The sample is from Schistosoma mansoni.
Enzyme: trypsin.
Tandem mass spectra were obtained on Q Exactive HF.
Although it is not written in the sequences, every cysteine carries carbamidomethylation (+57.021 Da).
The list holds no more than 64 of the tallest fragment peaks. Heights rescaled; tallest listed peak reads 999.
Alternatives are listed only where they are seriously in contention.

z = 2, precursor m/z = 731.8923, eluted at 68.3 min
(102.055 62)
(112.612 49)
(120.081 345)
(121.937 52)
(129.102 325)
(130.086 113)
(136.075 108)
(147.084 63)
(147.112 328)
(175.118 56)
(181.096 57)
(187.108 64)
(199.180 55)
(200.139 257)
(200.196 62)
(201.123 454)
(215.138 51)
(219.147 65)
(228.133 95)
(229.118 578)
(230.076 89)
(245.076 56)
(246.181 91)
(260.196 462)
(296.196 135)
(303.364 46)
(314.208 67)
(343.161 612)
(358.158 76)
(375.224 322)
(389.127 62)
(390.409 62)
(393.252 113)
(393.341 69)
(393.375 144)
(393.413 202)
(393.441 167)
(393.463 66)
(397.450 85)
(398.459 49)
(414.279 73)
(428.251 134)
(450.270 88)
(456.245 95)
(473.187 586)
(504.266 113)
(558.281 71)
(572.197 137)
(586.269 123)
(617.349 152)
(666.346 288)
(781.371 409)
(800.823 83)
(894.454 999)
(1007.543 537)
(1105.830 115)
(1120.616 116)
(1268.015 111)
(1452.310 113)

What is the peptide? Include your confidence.
LDNLLLDSEGFVK
Posterior probability: 99%

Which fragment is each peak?
  102.055 imm(E)
  120.081 imm(F)
  129.102 y1-H2O
  130.086 y1-NH3
  147.112 y1
  200.139 int. NL-CO
  201.123 a2
  228.133 int. NL
  229.118 b2
  230.076 int. DN
  246.181 y2
  343.161 b3
  389.127 int. DSEG
  393.252 y3
  428.251 a4
  450.270 y4
  456.245 b4
  666.346 y6
  781.371 y7
  894.454 y8
  1007.543 y9
  1120.616 y10

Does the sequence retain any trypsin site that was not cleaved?
No missed sites.

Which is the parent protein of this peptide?
Serine/threonine kinase (A0A5K4EUF5), residues 968 to 980 (shared; other genes: 1).